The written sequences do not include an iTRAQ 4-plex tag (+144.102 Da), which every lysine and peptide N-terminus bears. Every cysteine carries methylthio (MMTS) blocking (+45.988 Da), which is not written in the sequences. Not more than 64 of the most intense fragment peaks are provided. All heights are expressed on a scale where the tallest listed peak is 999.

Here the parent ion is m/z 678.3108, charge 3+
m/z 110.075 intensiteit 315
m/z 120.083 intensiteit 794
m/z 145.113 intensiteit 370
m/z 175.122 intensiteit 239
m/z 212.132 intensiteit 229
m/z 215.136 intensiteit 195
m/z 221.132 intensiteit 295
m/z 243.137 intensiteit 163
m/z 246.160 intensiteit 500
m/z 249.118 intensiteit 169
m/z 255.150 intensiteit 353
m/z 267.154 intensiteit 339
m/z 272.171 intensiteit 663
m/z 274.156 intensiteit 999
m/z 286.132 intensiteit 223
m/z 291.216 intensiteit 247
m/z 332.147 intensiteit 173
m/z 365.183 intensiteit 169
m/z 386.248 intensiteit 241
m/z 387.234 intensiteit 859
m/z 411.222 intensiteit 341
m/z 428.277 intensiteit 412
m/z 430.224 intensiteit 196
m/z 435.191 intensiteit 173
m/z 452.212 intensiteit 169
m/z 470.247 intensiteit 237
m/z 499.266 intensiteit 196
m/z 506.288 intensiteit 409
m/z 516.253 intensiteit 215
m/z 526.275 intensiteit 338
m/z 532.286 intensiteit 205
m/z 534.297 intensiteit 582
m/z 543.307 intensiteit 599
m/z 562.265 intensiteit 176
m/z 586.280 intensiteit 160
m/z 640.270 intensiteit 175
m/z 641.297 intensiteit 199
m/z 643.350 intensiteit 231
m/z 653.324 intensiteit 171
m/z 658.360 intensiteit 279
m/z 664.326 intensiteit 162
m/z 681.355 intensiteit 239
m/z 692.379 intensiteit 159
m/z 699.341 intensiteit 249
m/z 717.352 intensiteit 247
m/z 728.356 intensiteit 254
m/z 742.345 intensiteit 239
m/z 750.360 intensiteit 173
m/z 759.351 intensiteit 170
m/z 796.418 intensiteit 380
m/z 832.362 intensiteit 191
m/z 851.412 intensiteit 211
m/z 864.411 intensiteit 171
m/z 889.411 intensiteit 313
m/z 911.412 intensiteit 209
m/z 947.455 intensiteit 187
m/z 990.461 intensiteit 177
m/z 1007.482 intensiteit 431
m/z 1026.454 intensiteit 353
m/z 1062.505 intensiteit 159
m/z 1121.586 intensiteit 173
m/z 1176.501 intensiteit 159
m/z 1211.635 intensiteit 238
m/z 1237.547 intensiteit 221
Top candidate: EIFFDDDTFTDDRPR
How sure: 99%
Other candidates: none
Bond coverage: 10 of 14; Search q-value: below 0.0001; Observed mass: 2031.911 Da
Explained peaks:
- y1, 175.122
- y2, 272.171
- y3, 428.277
- y4, 543.307
- y8, 1007.482
- y10, 1237.547
- b1, 274.156
- b2, 387.234
- b3, 534.297
- b6, 911.412
- b7, 1026.454
- y2-NH3, 255.150
- y4-NH3, 526.275
- y5-NH3, 641.297
- y6-NH3, 742.345
- y7-NH3, 889.411
- y8-NH3, 990.461
- a1, 246.160
- imm(F), 120.083

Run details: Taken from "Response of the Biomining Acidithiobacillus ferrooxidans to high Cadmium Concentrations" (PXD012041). This one is from Acidithiobacillus ferrooxidans ATCC 53993. Experimental condition: strain: ATCC 53993; material: cells; itraq mix: control (114), adapted to 100 mM CdSO4 (115), 60 min shock in 75 mM CdSO4 (116). Proteins were cut into peptides with trypsin. Spectra were acquired on TripleTOF 5600.